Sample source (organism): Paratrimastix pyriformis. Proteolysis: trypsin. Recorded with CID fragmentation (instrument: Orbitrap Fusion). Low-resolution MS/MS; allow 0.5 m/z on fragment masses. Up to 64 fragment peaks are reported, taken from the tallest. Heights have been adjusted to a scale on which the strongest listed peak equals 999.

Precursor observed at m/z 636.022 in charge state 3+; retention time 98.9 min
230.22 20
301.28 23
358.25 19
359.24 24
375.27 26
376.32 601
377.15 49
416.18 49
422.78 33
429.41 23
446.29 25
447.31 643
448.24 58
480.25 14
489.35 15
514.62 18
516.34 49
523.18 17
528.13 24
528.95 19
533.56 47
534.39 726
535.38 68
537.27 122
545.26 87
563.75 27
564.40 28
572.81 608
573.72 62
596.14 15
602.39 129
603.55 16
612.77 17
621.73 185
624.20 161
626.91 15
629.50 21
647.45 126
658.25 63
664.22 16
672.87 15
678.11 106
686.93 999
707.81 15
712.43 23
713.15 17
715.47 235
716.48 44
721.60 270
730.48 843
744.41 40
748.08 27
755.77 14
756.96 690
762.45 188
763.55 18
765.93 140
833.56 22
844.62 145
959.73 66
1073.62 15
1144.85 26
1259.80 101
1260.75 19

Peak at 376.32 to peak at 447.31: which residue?
The match is alanine (A): gap 70.99, residue mass 71.04.

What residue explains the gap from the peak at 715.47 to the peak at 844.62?
The distance between the peaks is 129.15, which fits the residue mass of glutamate (E), 129.04.

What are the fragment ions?
301.28 b1, 359.24 y1-NH3, 376.32 y1, 377.15 y1 iso1, 422.78 b6²⁺, 429.41 y2-H2O, 447.31 y2, 448.24 y2 iso1, 489.35 b3, 516.34 y3-H2O, 534.39 y3, 535.38 y3 iso1, 537.27 b8²⁺, 563.75 b9-H2O²⁺, 572.81 b9²⁺, 602.39 b4, 603.55 b4 iso1, 621.73 b10-H2O²⁺ or b10-NH3²⁺, 629.50 y4-H2O, 647.45 y4, 678.11 b11-H2O²⁺, 686.93 b11²⁺, 715.47 b5, 716.48 b5 iso1, 721.60 b12-H2O²⁺, 730.48 b12²⁺, 756.96 b13-H2O²⁺, 762.45 y5, 763.55 y5 iso1, 765.93 b13²⁺, 833.56 y6, 844.62 b6, 1073.62 b8, 1259.80 b10, 1260.75 b10 iso1

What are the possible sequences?
#1 (+229.16)-ATSIIEDNADLSAK(+229.16), 99%

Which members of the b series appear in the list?
b1, b3, b4, b5, b6, b8, b9, b10, b11, b12 and b13.

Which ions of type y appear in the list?
y1, y2, y3, y4, y5 and y6.